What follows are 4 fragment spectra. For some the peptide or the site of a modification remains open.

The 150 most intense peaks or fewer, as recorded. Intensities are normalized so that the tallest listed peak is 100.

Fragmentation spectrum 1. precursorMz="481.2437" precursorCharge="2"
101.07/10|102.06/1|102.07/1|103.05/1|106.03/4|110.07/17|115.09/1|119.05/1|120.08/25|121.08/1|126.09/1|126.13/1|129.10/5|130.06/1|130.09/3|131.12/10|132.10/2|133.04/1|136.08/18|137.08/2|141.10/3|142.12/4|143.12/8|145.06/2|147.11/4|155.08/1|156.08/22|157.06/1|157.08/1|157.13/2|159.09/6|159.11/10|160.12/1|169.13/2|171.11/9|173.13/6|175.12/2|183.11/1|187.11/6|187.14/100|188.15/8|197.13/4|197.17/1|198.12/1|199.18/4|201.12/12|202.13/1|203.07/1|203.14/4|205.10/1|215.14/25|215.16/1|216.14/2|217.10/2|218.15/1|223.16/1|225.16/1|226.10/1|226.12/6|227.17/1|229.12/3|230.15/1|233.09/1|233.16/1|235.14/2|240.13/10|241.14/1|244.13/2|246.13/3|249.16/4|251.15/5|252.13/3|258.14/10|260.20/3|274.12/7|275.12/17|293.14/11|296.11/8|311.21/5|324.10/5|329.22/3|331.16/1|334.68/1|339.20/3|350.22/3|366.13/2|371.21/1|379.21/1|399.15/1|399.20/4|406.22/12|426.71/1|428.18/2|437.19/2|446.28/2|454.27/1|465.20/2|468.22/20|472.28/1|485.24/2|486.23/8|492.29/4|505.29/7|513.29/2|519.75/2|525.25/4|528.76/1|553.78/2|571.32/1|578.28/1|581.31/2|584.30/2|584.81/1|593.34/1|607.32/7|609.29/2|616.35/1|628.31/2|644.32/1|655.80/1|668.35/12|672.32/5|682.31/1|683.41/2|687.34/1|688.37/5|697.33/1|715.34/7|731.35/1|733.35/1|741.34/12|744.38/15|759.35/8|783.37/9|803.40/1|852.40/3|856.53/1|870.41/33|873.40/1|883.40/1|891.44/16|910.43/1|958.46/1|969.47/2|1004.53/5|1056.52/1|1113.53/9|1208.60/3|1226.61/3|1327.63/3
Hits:
* LC(cam)PPGFSLA [65%]
* another sequence or form [35%]
Precursor neutral mass: 960.473 Da
Annotated peaks:
120.08 F immonium
121.08 F immonium 13C
133.04 C(cam) immonium
203.14 y2
246.13 a2
274.12 b2
468.22 b4
525.25 b5
644.32 a6
672.32 b6
688.37 y7
731.35 a7
741.34 b7-H2O
759.35 b7

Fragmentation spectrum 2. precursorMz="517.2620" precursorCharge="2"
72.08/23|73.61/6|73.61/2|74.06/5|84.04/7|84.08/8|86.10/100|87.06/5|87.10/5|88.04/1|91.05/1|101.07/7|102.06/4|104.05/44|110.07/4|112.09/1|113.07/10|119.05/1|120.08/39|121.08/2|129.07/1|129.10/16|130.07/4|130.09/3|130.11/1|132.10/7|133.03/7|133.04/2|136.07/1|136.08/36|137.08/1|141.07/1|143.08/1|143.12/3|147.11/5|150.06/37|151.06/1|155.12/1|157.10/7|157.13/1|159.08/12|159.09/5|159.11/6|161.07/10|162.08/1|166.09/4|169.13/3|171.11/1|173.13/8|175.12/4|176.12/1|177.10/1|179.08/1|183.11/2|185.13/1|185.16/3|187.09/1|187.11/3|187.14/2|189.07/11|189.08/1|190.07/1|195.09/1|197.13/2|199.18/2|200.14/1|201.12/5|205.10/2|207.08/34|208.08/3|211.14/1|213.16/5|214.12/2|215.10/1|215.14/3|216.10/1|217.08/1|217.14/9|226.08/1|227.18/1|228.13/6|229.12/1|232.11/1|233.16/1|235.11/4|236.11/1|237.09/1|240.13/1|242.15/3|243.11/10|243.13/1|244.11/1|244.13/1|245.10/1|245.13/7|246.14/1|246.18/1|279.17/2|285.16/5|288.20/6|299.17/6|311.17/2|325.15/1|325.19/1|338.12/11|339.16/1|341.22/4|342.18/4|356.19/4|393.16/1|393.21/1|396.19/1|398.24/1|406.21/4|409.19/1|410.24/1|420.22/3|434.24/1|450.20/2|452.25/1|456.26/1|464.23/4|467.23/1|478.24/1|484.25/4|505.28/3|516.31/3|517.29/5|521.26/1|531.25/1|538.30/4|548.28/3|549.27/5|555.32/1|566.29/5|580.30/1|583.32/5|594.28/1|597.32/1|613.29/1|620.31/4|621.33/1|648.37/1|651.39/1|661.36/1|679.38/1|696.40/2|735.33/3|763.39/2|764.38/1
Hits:
* AGLNQVIMGM [99%]
Modified residues: none
Monoisotopic mass: 1032.5096 Da
Explained intensity: 51%
Precursor neutral mass: 1032.509 Da
Peptide ends: one end was not made by the enzyme
Order not shown by the fragments: A1-G2
Annotated peaks:
72.08 V immonium
84.04 Q-NH3 immonium
86.10 L/I immonium
87.06 N immonium
87.10 L/I immonium 13C
101.07 a2
104.05 M immonium
129.07 b2
143.12 int. GL-CO
150.06 y1
151.06 y1 13C
171.11 int. GL
185.16 int. VI-CO
189.07 y2-H2O
190.07 y2-H2O 13C
200.14 int. LN-CO
207.08 y2
208.08 y2 13C
213.16 int. VI
217.14 int. IM-CO
228.13 int. LN
242.15 b3
243.11 int. NQ
244.11 int. NQ 13C
245.13 int. IM
246.14 int. IM 13C
285.16 int. GLN
338.12 y3
339.16 b4-NH3
341.22 int. QVI
342.18 int. NQV
356.19 b4
467.23 b5-NH3
484.25 b5
555.32 a6
566.29 b6-NH3
583.32 b6
679.38 b7-NH3
696.40 b7

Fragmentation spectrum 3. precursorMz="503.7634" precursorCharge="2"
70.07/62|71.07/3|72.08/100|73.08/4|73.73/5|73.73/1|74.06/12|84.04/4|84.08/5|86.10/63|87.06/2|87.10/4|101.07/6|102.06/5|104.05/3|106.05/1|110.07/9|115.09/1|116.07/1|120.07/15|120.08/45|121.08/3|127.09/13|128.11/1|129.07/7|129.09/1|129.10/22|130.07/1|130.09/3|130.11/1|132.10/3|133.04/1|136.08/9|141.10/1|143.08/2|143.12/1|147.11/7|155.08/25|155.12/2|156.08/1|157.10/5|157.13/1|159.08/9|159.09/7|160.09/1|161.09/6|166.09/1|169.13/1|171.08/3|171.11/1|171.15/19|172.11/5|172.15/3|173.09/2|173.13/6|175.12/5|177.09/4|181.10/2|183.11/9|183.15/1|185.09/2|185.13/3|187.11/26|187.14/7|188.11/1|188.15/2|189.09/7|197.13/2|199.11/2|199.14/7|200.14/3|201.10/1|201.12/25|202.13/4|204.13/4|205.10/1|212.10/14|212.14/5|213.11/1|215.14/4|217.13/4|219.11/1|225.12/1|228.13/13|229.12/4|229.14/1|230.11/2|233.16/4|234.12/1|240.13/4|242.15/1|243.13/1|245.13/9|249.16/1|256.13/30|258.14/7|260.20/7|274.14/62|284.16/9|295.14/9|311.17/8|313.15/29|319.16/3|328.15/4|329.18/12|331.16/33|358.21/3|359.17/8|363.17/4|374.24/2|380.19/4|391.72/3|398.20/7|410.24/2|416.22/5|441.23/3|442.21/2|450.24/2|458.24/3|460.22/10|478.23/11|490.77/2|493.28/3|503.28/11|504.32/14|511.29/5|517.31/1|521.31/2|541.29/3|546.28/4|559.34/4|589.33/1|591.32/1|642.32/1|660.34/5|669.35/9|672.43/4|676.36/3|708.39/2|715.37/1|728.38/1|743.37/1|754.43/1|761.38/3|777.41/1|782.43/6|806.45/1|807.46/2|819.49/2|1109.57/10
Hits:
* AGVTSIFGPGT [99%]
Modified residues: none
Monoisotopic mass: 1005.5131 Da
Explained intensity: 67%
Precursor neutral mass: 1005.512 Da
Peptide ends: one end was not made by the enzyme
Order not shown by the fragments: A1-G2
Annotated peaks:
70.07 P immonium
71.07 P immonium 13C
72.08 V immonium
73.08 V immonium 13C
74.06 T immonium
86.10 L/I immonium
87.10 L/I immonium 13C
101.07 a2
102.06 y1-H2O
120.07 y1
120.08 F immonium
121.08 F immonium 13C
127.09 int. GP-CO
129.07 b2
129.10 int. GV-CO
130.11 int. GV-CO 13C
155.08 int. GP
157.10 int. GV
159.08 y2-H2O
161.09 int. TS-CO
171.08 int. TS-H2O
173.13 int. VT-CO
177.09 y2
183.11 int. VT-H2O
189.09 int. TS
200.14 a3
201.12 int. VT
202.13 int. VT 13C
205.10 int. FG
212.10 int. GPG
213.11 int. GPG 13C
228.13 b3
229.14 b3 13C
240.13 int. GVT-H2O
256.13 y3-H2O
258.14 int. GVT
274.14 y3
311.17 b4-H2O
313.15 y4-H2O
329.18 b4
331.16 y4
359.17 int. FGPG
398.20 b5-H2O
460.22 y5-H2O
478.23 y5
511.29 b6-H2O
591.32 y6
660.34 y7-H2O
676.36 b7
715.37 b8-H2O
761.38 y8-H2O

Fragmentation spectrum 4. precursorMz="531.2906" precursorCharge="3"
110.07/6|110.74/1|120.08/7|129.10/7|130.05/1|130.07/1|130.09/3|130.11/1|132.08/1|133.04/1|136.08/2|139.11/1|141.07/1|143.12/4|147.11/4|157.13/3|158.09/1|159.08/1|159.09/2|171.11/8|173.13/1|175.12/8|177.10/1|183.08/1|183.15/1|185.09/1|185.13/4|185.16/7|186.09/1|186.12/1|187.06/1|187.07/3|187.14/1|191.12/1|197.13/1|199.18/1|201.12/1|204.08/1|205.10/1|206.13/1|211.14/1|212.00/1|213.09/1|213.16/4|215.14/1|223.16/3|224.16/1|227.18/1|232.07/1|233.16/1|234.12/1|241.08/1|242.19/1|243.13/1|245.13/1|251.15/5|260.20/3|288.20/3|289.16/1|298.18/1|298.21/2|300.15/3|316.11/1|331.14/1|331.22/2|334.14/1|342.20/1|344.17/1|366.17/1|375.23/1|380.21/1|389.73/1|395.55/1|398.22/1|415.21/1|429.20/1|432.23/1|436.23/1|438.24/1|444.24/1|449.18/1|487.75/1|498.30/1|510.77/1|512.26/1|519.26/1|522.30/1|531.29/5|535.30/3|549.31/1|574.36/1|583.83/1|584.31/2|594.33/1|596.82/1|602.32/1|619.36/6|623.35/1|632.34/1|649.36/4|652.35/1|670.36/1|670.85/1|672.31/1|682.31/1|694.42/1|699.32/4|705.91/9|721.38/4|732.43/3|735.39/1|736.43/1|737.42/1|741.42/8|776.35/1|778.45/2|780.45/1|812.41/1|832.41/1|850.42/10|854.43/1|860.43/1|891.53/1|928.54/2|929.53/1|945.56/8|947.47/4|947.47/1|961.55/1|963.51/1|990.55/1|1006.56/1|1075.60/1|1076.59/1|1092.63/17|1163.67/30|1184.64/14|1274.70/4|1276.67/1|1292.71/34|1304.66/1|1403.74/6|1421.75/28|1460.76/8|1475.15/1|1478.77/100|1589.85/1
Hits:
* HLFWDIGKGFEIK selected as M+2 [75%]
* another sequence or form [25%]
Precursor neutral mass: 1590.850 Da (M+2 peak)
Annotated peaks:
110.07 H immonium
120.08 F immonium
129.10 y1-H2O
130.09 y1-NH3
147.11 y1
159.09 W immonium
223.16 a2
224.16 a2 13C
242.19 y2-H2O
251.15 b2
260.20 y2
380.21 b3-H2O
389.73 y7++
398.22 b3
596.82 y10++
670.36 y11++
699.32 b5
778.45 y7
812.41 b6
891.53 y8
1006.56 y9
1589.85 p

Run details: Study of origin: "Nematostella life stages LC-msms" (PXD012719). Species of origin: Nematostella vectensis. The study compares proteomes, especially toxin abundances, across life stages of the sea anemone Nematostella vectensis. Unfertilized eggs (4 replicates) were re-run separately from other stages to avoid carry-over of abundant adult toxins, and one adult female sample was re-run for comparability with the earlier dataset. Cleavage enzyme: trypsin. Measurements were performed with Q Exactive as the instrument. Multiply charged fragments may be listed at their singly charged m/z, since the data were charge-deconvoluted.